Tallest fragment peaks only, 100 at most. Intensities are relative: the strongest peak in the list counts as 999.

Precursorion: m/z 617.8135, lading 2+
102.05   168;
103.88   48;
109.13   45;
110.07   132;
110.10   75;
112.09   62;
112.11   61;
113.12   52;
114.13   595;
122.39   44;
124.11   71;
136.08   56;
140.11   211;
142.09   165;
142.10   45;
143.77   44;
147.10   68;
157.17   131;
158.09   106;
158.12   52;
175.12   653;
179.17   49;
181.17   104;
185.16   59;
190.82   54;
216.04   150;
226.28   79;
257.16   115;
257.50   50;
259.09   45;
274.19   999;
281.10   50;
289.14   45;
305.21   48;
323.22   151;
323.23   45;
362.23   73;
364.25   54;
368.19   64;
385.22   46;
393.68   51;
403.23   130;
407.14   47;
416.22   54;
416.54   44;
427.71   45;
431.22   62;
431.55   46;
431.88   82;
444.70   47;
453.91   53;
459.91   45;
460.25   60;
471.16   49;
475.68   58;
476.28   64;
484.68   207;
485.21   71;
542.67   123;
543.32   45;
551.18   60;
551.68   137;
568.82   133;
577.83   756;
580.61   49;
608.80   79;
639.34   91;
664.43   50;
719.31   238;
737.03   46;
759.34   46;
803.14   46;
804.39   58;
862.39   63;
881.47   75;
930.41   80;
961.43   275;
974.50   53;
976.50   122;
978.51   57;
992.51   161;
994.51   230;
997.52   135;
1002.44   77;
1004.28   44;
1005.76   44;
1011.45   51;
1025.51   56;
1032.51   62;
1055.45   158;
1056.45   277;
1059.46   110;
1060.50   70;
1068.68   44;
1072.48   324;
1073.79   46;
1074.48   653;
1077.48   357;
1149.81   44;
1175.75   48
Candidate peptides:
- [TMTpro]-GNY[Phospho]IEVR, 0.99
Modifications: a TMTpro tag on the N-terminus and phosphorylation on Y3; Calculated monoisotopic mass: 1233.6079 Da; Mass error: +3.6 ppm; Matched intensity: 30%; Precursor neutral mass: 1233.612 Da
Peak labels:
102.05	imm(E)
112.09	imm(R-NH3)
136.08	imm(Y)
158.09	y1-NH3
175.12	y1
216.04	imm(Y(ph))
257.16	y2-NH3
274.19	y2
305.21	intact tag
362.23	b1
385.22	y3-H2O
403.23	y3
471.16	internal NY[Phospho]I
476.28	b2
568.82	parent-H3PO4++
608.80	parent-H2O++
719.31	b3
759.34	y5
961.43	b5
1032.51	a6
1060.50	b6

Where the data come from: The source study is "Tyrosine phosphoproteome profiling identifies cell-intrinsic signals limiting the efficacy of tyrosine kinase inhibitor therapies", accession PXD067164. Taxonomy: Homo sapiens. Sample details: material: cultured cancer cells; medium: RPMI-1640 with 10% FBS; extract: phosphotyrosine peptide immunoprecipitation then Fe-NTA enrichment. Peptides were generated by digestion with trypsin. Fragmentation: HCD; instrument: Orbitrap Exploris 480.